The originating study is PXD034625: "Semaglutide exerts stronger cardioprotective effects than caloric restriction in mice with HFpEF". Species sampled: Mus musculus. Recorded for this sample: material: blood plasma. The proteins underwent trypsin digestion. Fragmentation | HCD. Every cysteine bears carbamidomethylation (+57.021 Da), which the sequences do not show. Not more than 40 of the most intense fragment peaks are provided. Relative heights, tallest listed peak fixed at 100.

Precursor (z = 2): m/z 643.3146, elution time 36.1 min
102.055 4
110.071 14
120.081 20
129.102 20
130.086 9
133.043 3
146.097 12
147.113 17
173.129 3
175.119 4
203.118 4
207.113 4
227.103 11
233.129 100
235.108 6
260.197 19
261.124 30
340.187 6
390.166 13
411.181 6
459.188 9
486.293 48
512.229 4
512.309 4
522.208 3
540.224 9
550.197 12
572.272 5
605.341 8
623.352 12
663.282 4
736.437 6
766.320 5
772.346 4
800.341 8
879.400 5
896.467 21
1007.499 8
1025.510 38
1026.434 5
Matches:
- [+26.0157]-SFECLHPEIK (likely, 80%)
- another sequence or form (long shot, 20%)
Interpreted peaks:
102.055 4 Imm-E
110.071 14 Imm-H
120.081 20 Imm-F
129.102 20 y1-H2O
130.086 9 y1-NH3
133.043 3 Imm-C(cam)
146.097 12 unknown
147.113 17 y1
173.129 3 unknown
175.119 4 unknown
203.118 4 unknown
207.113 4 unknown
227.103 11 int PE
233.129 100 a2
235.108 6 unknown
260.197 19 y2
261.124 30 b2
340.187 6 int PEI
390.166 13 b3
411.181 6 int CLH
459.188 9 unknown
486.293 48 y4
512.229 4 unknown
512.309 4 unknown
522.208 3 unknown
540.224 9 int ECLH
550.197 12 b4
572.272 5 unknown
605.341 8 y5-H2O
623.352 12 y5
663.282 4 b5
736.437 6 y6
766.320 5 unknown
772.346 4 a6
800.341 8 b6
879.400 5 unknown
896.467 21 y7
1007.499 8 y8-H2O
1025.510 38 y8
1026.434 5 b8